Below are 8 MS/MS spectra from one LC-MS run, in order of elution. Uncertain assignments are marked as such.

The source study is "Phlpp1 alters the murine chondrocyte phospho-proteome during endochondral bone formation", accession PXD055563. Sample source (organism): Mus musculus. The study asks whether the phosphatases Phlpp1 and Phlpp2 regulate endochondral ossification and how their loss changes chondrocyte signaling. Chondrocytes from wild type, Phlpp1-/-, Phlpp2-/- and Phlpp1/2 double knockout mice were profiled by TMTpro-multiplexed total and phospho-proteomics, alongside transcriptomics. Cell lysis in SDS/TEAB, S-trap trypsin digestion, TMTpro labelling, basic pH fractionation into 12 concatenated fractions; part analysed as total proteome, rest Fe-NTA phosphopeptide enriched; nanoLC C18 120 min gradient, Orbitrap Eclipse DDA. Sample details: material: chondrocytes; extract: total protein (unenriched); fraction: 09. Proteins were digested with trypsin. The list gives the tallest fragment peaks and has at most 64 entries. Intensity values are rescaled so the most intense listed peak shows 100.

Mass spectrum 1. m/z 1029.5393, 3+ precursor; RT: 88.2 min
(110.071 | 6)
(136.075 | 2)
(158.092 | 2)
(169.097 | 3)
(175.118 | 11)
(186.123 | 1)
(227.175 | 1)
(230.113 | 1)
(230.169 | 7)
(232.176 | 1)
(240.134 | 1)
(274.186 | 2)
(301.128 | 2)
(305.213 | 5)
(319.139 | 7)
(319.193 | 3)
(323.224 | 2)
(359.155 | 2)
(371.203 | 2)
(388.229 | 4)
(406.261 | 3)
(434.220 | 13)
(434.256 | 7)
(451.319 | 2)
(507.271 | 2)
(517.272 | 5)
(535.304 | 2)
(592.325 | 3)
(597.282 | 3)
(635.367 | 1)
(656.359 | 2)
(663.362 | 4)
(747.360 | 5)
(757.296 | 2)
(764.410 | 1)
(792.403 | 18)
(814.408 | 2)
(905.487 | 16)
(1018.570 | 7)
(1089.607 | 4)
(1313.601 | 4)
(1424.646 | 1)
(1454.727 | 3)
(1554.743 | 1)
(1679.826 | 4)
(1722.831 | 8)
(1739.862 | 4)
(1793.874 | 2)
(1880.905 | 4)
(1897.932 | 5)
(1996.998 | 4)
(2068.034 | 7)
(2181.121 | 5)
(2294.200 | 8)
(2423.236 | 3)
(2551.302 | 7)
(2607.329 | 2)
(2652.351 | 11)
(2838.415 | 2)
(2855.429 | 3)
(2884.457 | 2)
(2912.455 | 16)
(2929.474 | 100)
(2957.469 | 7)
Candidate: (+304.21)-ETGAELLAVSAPALQGSRPGETEENVR at M+1, 0.99
Explained peaks: y1 = 175.118 | y2 = 274.186 | y3 = 388.229 | y4 = 517.272 | y6 = 747.360 | y16 = 1739.862 | y18 = 1897.932 | y19 = 1996.998 | y20 = 2068.034 | y21 = 2181.121 | y22 = 2294.200 | y23 = 2423.236 | y25 = 2551.302 | y26 = 2652.351 | b1 = 434.256 | b2 = 535.304 | b3 = 592.325 | b4 = 663.362 | b5 = 792.403 | b6 = 905.487 | b7 = 1018.570 | b8 = 1089.607 | y1-NH3 = 158.092 | y3-NH3 = 371.203 | y12-NH3 = 1313.601 | y14-NH3 = 1554.743 | y16-NH3 = 1722.831 | y17-NH3 = 1793.874 | y18-NH3 = 1880.905 | a1 = 406.261 | a4 = 635.367 | a5 = 764.410 | int AP = 169.097 | int LL = 227.175 | int TGA = 230.113 | int APA = 240.134 | int TGAE = 359.155 | tag ion = 305.213

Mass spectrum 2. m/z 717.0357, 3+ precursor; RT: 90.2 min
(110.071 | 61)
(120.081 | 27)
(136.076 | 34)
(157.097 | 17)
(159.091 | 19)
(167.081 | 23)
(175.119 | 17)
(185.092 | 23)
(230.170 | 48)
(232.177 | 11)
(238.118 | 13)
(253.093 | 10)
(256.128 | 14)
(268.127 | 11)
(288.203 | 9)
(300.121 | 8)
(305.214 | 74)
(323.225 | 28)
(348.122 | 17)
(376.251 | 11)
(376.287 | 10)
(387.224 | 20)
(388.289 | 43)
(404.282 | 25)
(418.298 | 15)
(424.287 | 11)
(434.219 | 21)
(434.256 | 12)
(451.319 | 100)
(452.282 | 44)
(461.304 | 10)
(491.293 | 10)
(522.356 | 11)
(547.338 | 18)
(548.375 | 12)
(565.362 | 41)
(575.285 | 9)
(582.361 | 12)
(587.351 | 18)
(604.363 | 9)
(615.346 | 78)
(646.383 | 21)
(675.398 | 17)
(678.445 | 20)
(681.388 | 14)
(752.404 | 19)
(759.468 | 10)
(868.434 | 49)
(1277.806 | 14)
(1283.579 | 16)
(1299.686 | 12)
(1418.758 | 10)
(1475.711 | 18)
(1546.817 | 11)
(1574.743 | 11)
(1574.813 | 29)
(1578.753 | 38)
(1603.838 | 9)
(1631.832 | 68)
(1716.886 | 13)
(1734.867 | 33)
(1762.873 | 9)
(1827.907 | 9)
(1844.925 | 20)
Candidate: (+304.21)-WQQGGRPQGFQGMPSAL, 0.40
Explained peaks: y4 = 387.224 | y6 = 575.285 | b1 = 491.293 | b9 = 1299.686 | b11 = 1574.813 | b12 = 1631.832 | b13 = 1762.873 | a11 = 1546.817 | a12 = 1603.838 | imm F = 120.081 | imm W = 159.091 | tag ion = 305.214

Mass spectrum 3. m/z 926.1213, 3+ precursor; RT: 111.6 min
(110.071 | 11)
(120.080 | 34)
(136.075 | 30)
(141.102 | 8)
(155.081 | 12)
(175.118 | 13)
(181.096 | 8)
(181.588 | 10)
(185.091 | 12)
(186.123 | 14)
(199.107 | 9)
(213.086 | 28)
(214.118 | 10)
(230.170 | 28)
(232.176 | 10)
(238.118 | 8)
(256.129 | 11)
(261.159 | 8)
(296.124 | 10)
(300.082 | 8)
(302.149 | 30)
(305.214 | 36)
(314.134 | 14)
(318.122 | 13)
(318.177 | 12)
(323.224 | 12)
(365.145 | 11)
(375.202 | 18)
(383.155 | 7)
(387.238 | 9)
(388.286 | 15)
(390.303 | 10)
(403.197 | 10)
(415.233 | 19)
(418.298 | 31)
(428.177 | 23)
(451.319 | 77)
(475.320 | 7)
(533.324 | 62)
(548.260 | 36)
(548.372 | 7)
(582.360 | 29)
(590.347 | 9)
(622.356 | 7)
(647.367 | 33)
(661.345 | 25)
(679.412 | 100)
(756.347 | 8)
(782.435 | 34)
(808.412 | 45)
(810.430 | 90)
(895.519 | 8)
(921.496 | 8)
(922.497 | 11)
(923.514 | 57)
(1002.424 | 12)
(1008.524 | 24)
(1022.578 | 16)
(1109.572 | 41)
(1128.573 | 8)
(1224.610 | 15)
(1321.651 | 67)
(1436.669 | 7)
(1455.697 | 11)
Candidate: (+304.21)-LN(+0.98)GGYLVDDSDPDTSLFINVC(+57.02)R at M+1, 0.90
Explained peaks: y1 = 175.118 | y4 = 548.260 | y5 = 661.345 | y6 = 808.412 | y7 = 921.496 | y8 = 1008.524 | y9 = 1109.572 | y10 = 1224.610 | y11 = 1321.651 | y12 = 1436.669 | b1 = 418.298 | b2 = 533.324 | b3 = 590.347 | b4 = 647.367 | b5 = 810.430 | b6 = 923.514 | b7 = 1022.578 | y2-NH3 = 318.122 | a1 = 390.303 | a5 = 782.435 | a6 = 895.519 | int DP-CO = 185.091 | int NV-CO = 186.123 | int DP = 213.086 | int NV = 214.118 | int LF = 261.159 | int PDT-H2O = 296.124 | int PDT = 314.134 | int FIN = 375.202 | imm F = 120.080 | imm Y = 136.075 | tag ion = 305.214 | y7 iso1 = 922.497

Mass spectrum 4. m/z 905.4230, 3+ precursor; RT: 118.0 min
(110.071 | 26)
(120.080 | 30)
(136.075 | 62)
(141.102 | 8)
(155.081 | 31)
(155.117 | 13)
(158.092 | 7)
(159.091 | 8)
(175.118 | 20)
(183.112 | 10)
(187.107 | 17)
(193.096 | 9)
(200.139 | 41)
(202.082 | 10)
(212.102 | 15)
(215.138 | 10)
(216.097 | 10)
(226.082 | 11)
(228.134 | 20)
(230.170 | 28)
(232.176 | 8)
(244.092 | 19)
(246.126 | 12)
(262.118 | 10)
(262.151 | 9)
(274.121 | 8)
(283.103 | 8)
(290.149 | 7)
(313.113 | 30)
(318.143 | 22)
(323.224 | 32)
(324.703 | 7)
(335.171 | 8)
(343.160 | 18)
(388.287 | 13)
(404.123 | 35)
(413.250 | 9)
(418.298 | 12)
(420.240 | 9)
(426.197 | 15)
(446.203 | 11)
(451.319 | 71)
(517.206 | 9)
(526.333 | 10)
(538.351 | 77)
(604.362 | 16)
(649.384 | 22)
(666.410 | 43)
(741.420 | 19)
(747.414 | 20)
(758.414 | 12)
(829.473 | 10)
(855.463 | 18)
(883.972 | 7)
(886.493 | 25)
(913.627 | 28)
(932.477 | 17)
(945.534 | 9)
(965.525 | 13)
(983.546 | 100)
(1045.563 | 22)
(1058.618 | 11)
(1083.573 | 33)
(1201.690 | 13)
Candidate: NEC(+57.02)LWTDMLSNFGYPGYQSK(+304.21), 0.90
Mass error: -0.2 ppm
Explained peaks: y1 = 451.319 | y2 = 538.351 | y3 = 666.410 | y4 = 829.473 | y5 = 886.493 | y6 = 983.546 | b2 = 244.092 | b3 = 404.123 | b4 = 517.206 | y3-NH3 = 649.384 | y3-H2O(2+) = 324.703 | b2-H2O = 226.082 | a2 = 216.097 | int PG = 155.081 | int SN = 202.082 | int C(+57.02)L-CO = 246.126 | int NF = 262.118 | int C(+57.02)L = 274.121 | int GYP = 318.143 | int MLSN = 446.203 | imm F = 120.080 | imm Y = 136.075 | imm W = 159.091

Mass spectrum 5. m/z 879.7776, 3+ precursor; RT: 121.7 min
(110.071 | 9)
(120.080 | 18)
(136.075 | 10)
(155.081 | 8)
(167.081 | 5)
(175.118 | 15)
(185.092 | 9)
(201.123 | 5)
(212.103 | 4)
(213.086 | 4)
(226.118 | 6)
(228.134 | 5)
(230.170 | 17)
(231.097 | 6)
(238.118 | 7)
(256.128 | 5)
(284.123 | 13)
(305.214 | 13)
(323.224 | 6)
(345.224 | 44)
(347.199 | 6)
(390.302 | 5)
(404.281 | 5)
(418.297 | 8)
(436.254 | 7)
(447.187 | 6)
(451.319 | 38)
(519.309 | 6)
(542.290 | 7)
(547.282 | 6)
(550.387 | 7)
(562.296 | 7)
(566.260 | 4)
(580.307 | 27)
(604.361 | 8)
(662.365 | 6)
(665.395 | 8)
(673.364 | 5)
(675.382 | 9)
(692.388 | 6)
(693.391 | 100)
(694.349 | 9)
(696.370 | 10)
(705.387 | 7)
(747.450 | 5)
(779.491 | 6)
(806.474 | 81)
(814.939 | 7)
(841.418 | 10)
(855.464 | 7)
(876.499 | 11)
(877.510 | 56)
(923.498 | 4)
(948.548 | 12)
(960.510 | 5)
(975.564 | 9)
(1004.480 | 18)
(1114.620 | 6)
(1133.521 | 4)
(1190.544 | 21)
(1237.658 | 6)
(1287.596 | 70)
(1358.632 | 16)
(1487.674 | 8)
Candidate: (+304.21)-MGSLLAATTEAPGEYFFSDGIR, 0.99
Mass error: -0.3 ppm; Specificity: one end was not made by the enzyme
Explained peaks: y1 = 175.118 | y3 = 345.224 | y5 = 547.282 | y6 = 694.349 | y7 = 841.418 | y8 = 1004.480 | y9 = 1133.521 | y10 = 1190.544 | y11 = 1287.596 | y12 = 1358.632 | y13 = 1487.674 | b1 = 436.254 | b3 = 580.307 | b4 = 693.391 | b5 = 806.474 | b6 = 877.510 | b7 = 948.548 | b3-H2O = 562.296 | b4-H2O = 675.382 | a4 = 665.395 | int PG = 155.081 | int SL = 201.123 | int TE-H2O = 213.086 | int APG = 226.118 | int TE = 231.097 | int PGE = 284.123 | int PGEY = 447.187 | imm F = 120.080 | imm Y = 136.075 | tag ion = 305.214

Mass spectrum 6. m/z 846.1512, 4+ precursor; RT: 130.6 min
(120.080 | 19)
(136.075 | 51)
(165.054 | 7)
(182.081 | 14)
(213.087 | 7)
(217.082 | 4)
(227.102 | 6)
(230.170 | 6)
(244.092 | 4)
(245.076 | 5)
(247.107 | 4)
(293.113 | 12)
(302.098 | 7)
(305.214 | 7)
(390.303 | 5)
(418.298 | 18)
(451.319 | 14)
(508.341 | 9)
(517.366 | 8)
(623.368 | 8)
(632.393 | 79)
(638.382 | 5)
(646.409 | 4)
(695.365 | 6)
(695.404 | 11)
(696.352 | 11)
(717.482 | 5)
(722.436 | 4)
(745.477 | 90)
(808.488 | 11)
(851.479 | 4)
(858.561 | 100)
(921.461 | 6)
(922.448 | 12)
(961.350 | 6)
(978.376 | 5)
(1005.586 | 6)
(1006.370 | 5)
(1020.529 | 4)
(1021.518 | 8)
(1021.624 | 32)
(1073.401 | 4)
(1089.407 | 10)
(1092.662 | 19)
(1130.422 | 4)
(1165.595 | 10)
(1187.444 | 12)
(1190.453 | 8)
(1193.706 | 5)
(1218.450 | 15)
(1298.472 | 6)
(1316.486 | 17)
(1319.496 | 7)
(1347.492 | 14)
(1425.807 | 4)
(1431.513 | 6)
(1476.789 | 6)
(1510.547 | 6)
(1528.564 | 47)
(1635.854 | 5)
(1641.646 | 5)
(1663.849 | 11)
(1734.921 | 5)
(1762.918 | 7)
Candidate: (+304.21)-IVDILYATDEGFVIPDEGGPQEEQEEY plus a sodium ion in place of a proton (+21.982 Da), site not determined, 0.90
Explained peaks: y1 = 182.081 | y8 = 1073.401 | y9 = 1130.422 | y10 = 1187.444 | y11 = 1316.486 | y12 = 1431.513 | y13 = 1528.564 | y14 = 1641.646 | b1 = 418.298 | b2 = 517.366 | b3 = 632.393 | b4 = 745.477 | b5 = 858.561 | b6 = 1021.624 | b7 = 1092.662 | b8 = 1193.706 | y2-H2O = 293.113 | y11-H2O = 1298.472 | y13-H2O = 1510.547 | b11-H2O = 1476.789 | a1 = 390.303 | a4 = 717.482 | int PD = 213.087 | int TD = 217.082 | int EGG = 244.092 | int DE = 245.076 | int DEG = 302.098 | imm F = 120.080 | imm Y = 136.075 | tag ion = 305.214

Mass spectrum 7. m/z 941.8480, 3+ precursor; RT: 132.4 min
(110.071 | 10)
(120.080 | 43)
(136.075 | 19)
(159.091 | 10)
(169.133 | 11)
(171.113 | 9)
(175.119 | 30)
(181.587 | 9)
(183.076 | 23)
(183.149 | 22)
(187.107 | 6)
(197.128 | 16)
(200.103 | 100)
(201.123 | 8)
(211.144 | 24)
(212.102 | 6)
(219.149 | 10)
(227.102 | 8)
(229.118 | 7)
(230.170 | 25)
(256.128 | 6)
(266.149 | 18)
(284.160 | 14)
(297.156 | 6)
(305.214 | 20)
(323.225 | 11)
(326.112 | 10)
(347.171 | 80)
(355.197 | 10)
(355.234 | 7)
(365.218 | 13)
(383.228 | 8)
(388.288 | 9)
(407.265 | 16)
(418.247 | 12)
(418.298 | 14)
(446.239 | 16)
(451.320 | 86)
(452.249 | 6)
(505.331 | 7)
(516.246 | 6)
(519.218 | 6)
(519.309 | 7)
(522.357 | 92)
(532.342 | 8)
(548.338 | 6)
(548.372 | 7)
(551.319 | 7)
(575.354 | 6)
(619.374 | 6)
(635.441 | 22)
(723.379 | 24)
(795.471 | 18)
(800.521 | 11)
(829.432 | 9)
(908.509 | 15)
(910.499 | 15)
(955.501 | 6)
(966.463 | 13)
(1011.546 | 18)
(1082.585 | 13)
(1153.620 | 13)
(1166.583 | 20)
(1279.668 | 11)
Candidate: AQFVPLPVSVSVEFAVAATDC(+57.02)IAK(+304.21), 0.90
Mass error: +0.3 ppm
Explained peaks: y1 = 451.320 | y2 = 522.357 | y3 = 635.441 | y4 = 795.471 | y5 = 910.499 | y6 = 1011.546 | y7 = 1082.585 | y8 = 1153.620 | b2 = 200.103 | b3 = 347.171 | b4 = 446.239 | y2-NH3 = 505.331 | b2-NH3 = 183.076 | a4 = 418.247 | int VP-CO = 169.133 | int AV = 171.113 | int PL-CO = 183.149 | int VS = 187.107 | int VP = 197.128 | int VE-CO = 201.123 | int PL = 211.144 | int VE = 229.118 | int PVS-H2O = 266.149 | int PVS = 284.160 | int PVSV = 383.228 | int VPLP = 407.265 | imm F = 120.080 | tag ion = 305.214

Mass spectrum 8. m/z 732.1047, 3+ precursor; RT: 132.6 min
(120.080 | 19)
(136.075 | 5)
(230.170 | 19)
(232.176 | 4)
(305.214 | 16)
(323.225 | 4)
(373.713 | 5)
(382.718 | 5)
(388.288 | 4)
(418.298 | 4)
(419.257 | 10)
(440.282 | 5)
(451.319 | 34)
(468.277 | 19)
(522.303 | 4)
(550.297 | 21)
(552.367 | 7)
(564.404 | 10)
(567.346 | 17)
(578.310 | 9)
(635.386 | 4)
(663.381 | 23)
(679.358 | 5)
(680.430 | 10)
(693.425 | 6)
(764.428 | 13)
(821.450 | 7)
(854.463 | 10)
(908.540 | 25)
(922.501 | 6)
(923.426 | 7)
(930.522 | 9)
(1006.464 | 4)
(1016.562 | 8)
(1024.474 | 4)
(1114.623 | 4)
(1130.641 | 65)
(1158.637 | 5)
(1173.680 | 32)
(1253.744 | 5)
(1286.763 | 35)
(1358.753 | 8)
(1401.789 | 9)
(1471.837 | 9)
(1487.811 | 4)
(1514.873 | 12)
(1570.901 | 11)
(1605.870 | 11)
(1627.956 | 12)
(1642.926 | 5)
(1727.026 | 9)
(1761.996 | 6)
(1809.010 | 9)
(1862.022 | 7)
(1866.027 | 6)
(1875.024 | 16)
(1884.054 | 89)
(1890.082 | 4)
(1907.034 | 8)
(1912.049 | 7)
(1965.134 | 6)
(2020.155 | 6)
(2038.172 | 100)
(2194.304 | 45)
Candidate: no reliable match